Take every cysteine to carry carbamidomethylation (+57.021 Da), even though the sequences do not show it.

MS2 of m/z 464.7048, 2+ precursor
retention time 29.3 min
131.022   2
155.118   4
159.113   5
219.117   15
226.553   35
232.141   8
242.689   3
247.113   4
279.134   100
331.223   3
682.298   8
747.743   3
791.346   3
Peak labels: {"219.117": "a(2)", "232.141": "y(2)", "247.113": "b(2)", "682.298": "y(6)"}
Match: M[+15.9949]VFMGDGR [probable]
Modified residues: oxidation on M1
Elemental formula: C38H61N11O12S2
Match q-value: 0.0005
Protein match: Ornithine carbamoyltransferase (SAMN02745226_01553, A0A1M7T590)
Order not shown by the fragments: M1-V2, F3-D6, G7-R8

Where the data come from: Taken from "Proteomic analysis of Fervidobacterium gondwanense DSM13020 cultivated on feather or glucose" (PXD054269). The sample was sourced from Fervidobacterium gondwanense DSM 13020. The study asks which enzymes thermophilic Fervidobacterium strains use to degrade feather keratin, comparing cells grown on chicken feather or glucose as sole carbon source. This dataset covers the non-keratinolytic strain F. gondwanense DSM 13020, used as a negative control, with both cellular proteome and exoproteome analysed by label-free shotgun proteomics. Sample conditions: strain: DSM 13020; genome: CP126501. Peptides were produced with trypsin as the protease. Data acquired on Orbitrap Exploris 480.